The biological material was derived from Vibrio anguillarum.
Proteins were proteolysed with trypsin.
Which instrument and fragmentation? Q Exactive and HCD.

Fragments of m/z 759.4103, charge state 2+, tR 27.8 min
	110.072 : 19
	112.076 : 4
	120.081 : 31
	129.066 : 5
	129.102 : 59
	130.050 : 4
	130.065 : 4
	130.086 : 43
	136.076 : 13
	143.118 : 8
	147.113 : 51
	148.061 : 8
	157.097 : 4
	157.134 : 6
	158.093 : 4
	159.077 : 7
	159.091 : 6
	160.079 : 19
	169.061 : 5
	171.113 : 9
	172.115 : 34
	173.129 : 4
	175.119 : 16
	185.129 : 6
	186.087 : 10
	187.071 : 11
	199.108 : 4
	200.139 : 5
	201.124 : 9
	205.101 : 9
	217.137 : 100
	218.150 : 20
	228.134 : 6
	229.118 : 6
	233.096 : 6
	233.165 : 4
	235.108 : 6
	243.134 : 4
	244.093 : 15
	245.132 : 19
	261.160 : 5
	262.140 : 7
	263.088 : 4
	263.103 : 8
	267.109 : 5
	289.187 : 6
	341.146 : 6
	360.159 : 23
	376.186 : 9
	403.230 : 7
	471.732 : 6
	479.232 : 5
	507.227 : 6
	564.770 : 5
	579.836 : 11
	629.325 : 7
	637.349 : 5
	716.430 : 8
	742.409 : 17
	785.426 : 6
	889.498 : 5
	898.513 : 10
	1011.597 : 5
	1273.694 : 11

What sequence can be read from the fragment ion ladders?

The neutral mass of the precursor (m/z 759.4103, 2+) is 1516.806 Da.

The y series goes from the C-terminus, and its starting value is water plus a proton (19.018):
y1 147.113: +128.095 = K
y2 218.150: +71.037 = A
y3 289.187: +71.037 = A
y4 403.230: +114.043 = N
y6 629.325: +226.095 = possibly E + P
y7 785.426: +156.101 = R
y8 898.513: +113.087 = L/I
y9 1011.597: +113.084 = L/I
y11 1273.694: +262.097 = possibly D + F, or M + M
Delta (MH+ - last y): 244.12 = possibly F + P, or L/I + M

Reading from the N-terminal end, the b series starts at a proton (1.007):
b2 245.132: +244.125 = possibly F + P, or L/I + M
b3 360.159: +115.027 = D
b4 507.227: +147.068 = F
b 889.498: +382.271 = residues left unassigned

That gives (244.125 Da)DFLLR(226.095 Da)NAAK; these steps do not settle the rest. Mass does not tell L from I, so L stands for either.

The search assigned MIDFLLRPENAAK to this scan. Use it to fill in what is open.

- MI: calculated 244.125, observed 244.125
- PE: calculated 226.095, observed 226.095
Whole peptide: calculated 1516.807 Da, measured 1516.806.

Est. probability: 99%
Ions assigned:
mz,ion
120.08,immonium F
129.10,y1-H2O
130.09,y1-NH3
147.11,y1
158.09,int NA-CO
186.09,int NA
200.14,y2-H2O
201.12,y2-NH3
217.14,a2
218.15,y2
229.12,int ID
233.17,int FL-CO
235.11,int DF-CO
244.09,int EN
245.13,b2
261.16,int FL
263.10,int DF
289.19,y3
341.15,int PEN
360.16,b3
376.19,int IDF
403.23,y4
479.23,a4
507.23,b4
579.84,y10(2+)
629.33,y6
637.35,y11(2+)
785.43,y7
889.50,b7
898.51,y8
1011.60,y9
1273.69,y11